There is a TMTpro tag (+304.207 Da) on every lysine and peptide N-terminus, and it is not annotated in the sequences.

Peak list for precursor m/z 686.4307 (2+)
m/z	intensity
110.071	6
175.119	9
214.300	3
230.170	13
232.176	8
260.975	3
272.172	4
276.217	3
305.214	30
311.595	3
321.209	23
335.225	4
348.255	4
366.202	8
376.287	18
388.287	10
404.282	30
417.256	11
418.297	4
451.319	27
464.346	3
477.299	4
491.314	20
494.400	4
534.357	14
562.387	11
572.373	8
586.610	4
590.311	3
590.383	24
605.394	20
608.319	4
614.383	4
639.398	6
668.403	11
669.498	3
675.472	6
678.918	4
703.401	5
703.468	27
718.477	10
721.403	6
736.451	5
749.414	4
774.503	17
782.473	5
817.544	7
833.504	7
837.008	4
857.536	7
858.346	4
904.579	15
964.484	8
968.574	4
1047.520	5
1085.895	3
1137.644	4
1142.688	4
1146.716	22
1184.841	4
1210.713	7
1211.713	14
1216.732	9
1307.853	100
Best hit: VSVIAM[+15.9949]K 99%
Modified residues: oxidation on M6 | Molecular formula: C49[13C]14H112N10[15N]4O16S | Theoretical neutral mass: 1370.8453 Da | Mass error: +1.2 ppm | Cleavages seen: 6 of 6 | Organism: Mus musculus
Fragment assignments:
110.071	6	unassigned
175.119	9	unassigned
214.300	3	unassigned
230.170	13	unassigned
232.176	8	unassigned
260.975	3	unassigned
272.172	4	unassigned
276.217	3	unassigned
305.214	30	cleaved tag
311.595	3	unassigned
321.209	23	unassigned
335.225	4	unassigned
348.255	4	unassigned
366.202	8	unassigned
376.287	18	a1
388.287	10	unassigned
404.282	30	b1
417.256	11	unassigned
418.297	4	unassigned
451.319	27	y1
464.346	3	unassigned
477.299	4	unassigned
491.314	20	b2
494.400	4	unassigned
534.357	14	y2-CH4SO
562.387	11	a3
572.373	8	b3-H2O
586.610	4	unassigned
590.311	3	unassigned
590.383	24	b3
605.394	20	y3-CH4SO
608.319	4	unassigned
614.383	4	unassigned
639.398	6	unassigned
668.403	11	unassigned
669.498	3	unassigned
675.472	6	a4
678.918	4	unassigned
703.401	5	unassigned
703.468	27	b4
718.477	10	y4-CH4SO
721.403	6	unassigned
736.451	5	unassigned
749.414	4	unassigned
774.503	17	b5
782.473	5	y4
817.544	7	y5-CH4SO
833.504	7	unassigned
837.008	4	unassigned
857.536	7	b6-CH4SO
858.346	4	unassigned
904.579	15	y6-CH4SO
964.484	8	unassigned
968.574	4	y6
1047.520	5	unassigned
1085.895	3	unassigned
1137.644	4	unassigned
1142.688	4	unassigned
1146.716	22	unassigned
1184.841	4	unassigned
1210.713	7	unassigned
1211.713	14	unassigned
1216.732	9	unassigned
1307.853	100	unassigned

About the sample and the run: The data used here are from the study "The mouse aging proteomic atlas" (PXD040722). Origin (species): Mus musculus. Recorded for this sample: strain: C57BL/6J; genotype: wild type; mixed in run: ages 6, 15, 24 and 30 months. Digest: trypsin. Data acquired on Orbitrap Fusion Lumos.